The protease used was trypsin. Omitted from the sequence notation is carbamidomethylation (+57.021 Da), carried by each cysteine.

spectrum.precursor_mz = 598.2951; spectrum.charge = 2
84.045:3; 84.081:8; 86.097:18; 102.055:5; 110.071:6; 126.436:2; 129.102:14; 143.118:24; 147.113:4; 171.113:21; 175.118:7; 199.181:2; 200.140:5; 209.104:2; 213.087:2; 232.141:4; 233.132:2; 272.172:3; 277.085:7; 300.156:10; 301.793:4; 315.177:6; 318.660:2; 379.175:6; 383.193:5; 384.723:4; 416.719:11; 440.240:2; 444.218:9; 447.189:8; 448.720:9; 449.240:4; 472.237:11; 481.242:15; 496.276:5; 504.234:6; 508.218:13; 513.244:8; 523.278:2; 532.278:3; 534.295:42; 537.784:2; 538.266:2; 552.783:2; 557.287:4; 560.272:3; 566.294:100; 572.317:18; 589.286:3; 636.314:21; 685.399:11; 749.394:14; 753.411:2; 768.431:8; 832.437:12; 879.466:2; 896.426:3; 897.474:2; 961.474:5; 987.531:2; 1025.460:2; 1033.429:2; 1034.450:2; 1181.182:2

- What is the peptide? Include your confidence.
  GLEM[Oxidation]IKEM[Oxidation]GR, confident

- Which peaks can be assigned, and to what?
  566.294 (precursor-CH4SO²⁺), 143.118 (a2), 636.314 (y5), 171.113 (b2), 572.317 (y5-CH4SO), 86.097 (Imm-L/I), 481.242 (y8-CH4SO²⁺), 749.394 (y6), 508.218 (y4), 832.437 (y7-CH4SO), 416.719 (y7-CH4SO²⁺), 685.399 (y6-CH4SO), 300.156 (b3), 444.218 (y4-CH4SO), 448.720 (y7²⁺), 84.081 (Imm-K-NH3), 447.189 (b4), 513.244 (y8²⁺), 175.118 (y1), 379.175 (y3), 315.177 (y3-CH4SO), 504.234 (y8-H2O²⁺), 961.474 (y8-CH4SO), 383.193 (b4-CH4SO), 496.276 (b5-CH4SO), 102.055 (Imm-E), 232.141 (y2), 84.045 (Imm-E-H2O), 896.426 (y7), 532.278 (a5), 560.272 (b5), 589.286 (precursor-H2O²⁺), 1025.460 (y8), 318.660 (y5²⁺), 753.411 (b7-CH4SO)

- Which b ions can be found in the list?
  b2, b3, b4 and b5.

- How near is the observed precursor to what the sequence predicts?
  With a calculated m/z of 598.2941, the error comes to +1.6 ppm.

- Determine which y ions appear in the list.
  y1, y2, y3, y4, y5, y6, y7 and y8.